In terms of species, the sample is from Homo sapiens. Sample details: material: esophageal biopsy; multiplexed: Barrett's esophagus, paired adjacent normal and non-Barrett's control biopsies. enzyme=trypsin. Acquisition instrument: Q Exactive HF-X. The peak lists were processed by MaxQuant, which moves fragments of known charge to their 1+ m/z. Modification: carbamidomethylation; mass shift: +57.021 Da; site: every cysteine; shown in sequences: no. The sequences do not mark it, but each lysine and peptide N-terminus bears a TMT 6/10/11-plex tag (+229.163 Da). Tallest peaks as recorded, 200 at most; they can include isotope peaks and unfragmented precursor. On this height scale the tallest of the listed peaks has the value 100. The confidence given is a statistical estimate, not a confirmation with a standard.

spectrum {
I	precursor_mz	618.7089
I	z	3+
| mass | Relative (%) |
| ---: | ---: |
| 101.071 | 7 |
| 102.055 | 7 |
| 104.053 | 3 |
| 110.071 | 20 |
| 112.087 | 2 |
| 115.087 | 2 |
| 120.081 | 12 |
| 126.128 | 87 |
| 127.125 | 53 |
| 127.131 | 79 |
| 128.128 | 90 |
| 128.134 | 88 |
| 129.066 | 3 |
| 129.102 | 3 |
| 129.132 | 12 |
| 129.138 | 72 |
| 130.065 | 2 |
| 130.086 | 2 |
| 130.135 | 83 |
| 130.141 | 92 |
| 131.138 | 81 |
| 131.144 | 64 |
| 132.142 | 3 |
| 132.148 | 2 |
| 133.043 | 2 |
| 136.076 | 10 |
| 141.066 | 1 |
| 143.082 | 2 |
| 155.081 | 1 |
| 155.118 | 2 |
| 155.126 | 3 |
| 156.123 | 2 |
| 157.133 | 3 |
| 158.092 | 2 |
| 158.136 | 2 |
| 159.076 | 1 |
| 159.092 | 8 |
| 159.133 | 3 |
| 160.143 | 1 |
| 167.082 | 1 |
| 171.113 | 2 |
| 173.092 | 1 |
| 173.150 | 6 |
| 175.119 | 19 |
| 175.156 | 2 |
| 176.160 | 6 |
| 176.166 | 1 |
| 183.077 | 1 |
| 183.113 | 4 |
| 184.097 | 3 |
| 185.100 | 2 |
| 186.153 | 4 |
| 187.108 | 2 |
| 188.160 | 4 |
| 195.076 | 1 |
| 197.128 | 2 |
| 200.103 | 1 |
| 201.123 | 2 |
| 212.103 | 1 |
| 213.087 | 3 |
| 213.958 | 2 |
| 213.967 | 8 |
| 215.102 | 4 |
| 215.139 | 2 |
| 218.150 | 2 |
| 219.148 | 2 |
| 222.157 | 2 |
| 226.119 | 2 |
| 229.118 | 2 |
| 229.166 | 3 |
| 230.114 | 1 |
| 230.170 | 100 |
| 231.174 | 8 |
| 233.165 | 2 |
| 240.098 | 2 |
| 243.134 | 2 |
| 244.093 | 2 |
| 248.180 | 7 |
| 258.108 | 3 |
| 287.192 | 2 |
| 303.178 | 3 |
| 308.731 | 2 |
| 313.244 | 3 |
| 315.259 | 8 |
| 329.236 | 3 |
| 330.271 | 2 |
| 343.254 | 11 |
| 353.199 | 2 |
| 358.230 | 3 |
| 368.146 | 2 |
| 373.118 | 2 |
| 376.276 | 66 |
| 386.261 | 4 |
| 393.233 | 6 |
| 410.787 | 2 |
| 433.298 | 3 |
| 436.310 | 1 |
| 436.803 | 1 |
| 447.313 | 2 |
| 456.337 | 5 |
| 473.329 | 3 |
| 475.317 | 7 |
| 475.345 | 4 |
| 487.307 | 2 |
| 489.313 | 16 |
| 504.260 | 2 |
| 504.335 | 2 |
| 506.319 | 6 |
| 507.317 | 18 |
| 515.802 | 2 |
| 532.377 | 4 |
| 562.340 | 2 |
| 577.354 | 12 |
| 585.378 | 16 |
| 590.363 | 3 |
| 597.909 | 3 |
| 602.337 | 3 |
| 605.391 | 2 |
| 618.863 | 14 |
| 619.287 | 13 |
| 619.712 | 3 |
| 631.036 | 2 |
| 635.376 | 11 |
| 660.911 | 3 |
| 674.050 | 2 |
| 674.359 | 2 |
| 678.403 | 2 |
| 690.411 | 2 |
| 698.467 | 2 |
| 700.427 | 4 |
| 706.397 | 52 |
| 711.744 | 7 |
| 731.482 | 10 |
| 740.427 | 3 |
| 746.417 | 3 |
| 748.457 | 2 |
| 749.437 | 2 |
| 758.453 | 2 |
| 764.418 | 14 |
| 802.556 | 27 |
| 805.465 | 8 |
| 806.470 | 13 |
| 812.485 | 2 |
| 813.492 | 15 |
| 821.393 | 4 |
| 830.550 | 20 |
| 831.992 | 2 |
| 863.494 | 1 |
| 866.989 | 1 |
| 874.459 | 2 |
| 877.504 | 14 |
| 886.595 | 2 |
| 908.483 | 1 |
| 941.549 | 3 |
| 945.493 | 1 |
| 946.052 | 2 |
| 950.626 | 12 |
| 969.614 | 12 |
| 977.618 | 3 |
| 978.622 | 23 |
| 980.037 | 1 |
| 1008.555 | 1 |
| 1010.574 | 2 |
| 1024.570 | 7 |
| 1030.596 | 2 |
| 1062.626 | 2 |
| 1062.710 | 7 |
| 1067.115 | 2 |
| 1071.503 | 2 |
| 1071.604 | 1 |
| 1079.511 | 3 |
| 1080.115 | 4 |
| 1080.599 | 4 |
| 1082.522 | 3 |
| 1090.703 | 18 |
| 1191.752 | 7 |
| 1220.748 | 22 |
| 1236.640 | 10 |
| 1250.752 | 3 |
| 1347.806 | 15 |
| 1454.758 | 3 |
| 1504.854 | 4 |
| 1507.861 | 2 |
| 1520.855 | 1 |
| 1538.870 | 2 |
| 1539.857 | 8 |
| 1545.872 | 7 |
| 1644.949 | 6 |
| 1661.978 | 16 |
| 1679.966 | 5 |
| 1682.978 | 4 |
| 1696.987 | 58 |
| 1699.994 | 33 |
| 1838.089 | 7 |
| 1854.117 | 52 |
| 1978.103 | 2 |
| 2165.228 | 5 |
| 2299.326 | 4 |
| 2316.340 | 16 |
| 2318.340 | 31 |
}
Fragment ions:
101.071: immonium Q
102.055: immonium E
104.053: immonium M
120.081: immonium F
126.128: reporter
127.125: reporter
127.131: reporter
128.128: reporter
128.134: reporter
129.132: reporter
129.138: reporter
130.135: reporter
130.141: reporter
131.138: reporter
131.144: reporter
132.142: reporter M+1
132.148: reporter M+1
230.170: cleaved tag
231.174: cleaved tag M+1
287.192: b1+
376.276: y1+
489.313: b5++
507.317: y2+
635.376: y3+
731.482: b3+
764.418: y4+
802.556: a4+
830.550: b4+
877.504: y5+
977.618: b5+
1024.570: y6+
1062.710: a6+
1090.703: b6+
1347.806: b8+
1854.117: parent+
Top candidate: GKSVFLEQMK
Estimated confidence: 0.99
PTMs: only the fixed ones | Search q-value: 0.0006 | Source protein: eIF5-mimic protein 2 (BZW1, Q7L1Q6) | Observed mass: 1853.105 Da | Order not fixed by the main ion series: K2-S3